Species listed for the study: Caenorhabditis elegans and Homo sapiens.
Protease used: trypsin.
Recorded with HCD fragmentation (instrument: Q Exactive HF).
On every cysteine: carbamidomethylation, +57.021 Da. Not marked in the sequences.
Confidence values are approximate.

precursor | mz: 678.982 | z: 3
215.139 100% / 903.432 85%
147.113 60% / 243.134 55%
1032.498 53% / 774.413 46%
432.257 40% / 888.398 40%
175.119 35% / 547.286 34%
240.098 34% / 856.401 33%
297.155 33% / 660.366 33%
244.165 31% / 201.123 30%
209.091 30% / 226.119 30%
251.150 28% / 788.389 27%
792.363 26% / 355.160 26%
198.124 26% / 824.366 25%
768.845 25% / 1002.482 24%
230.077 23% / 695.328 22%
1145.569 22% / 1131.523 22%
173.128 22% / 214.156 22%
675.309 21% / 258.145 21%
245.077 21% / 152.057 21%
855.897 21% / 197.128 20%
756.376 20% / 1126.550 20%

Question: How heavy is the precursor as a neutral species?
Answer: Evaluating 3 × (m/z − 1.00728) gives 2033.924 Da.

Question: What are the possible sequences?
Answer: LEQQM[Oxidation]DELEENIDREK
Chance of being right: 99%
Lower-ranked matches: nothing close

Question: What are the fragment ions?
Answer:
| m/z | ion |
|---|---|
| 147.11 | y1 |
| 215.14 | a2 |
| 243.13 | b2 |
| 245.08 | internal-DE |
| 258.15 | y2-18 |
| 432.26 | y3 |
| 547.29 | y4 |
| 660.37 | y5 |
| 695.33 | y11^2+ |
| 768.85 | y12^2+ |
| 774.41 | y6 |
| 824.37 | y13-17^2+ |
| 888.40 | y14-17^2+ |
| 1032.50 | y8 |
| 1145.57 | y9 |

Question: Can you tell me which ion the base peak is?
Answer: The signal at m/z 215.139 is annotated a2: the first 2 residues (LE), charge 1+, minus CO.

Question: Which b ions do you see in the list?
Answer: b2.